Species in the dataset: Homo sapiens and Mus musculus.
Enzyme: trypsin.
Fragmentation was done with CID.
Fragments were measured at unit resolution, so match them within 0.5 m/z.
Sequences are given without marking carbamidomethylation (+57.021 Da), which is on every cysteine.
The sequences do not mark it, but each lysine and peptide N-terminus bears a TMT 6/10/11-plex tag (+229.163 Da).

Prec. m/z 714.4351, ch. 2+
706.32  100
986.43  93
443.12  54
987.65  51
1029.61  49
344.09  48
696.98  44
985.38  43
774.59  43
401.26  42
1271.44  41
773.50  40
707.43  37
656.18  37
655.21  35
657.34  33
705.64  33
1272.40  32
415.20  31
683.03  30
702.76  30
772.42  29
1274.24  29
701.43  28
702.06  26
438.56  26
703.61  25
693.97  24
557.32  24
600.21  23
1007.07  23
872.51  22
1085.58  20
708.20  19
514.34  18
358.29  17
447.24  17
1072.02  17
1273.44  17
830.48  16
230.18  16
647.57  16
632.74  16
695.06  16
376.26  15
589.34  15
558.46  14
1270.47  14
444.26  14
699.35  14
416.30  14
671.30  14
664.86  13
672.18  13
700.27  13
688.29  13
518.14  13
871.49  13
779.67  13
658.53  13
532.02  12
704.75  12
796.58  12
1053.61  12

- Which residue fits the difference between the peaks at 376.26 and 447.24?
  The step is 70.98; alanine (A) has residue mass 71.04 and matches it.

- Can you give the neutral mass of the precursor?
  1426.856 Da; that is (m/z − 1.00728) times 2.

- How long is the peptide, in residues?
  Length: 10 residues.

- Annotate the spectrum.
  b1 = 344.09; y1 = 376.26; a2 = 415.20; b2 = 443.12; b2 isotope = 444.26; y2 = 447.24; y3 = 518.14; y4 = 589.34; b4 = 655.21; p-H2O^2 = 705.64; y6 = 773.50; y8 = 985.38

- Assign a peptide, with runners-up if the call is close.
  NVPDALAAAK
P(correct): 99%

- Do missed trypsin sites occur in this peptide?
  No missed sites.

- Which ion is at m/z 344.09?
  Ion b1 is the peak at m/z 344.09: the first residue (N), charge 1+.

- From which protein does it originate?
  PH domain leucine-rich repeat-containing protein phosphatase 1 (PHLPP1, O60346, Homo sapiens), residues 1391 to 1400 (not unique: other genes encoding it, 1).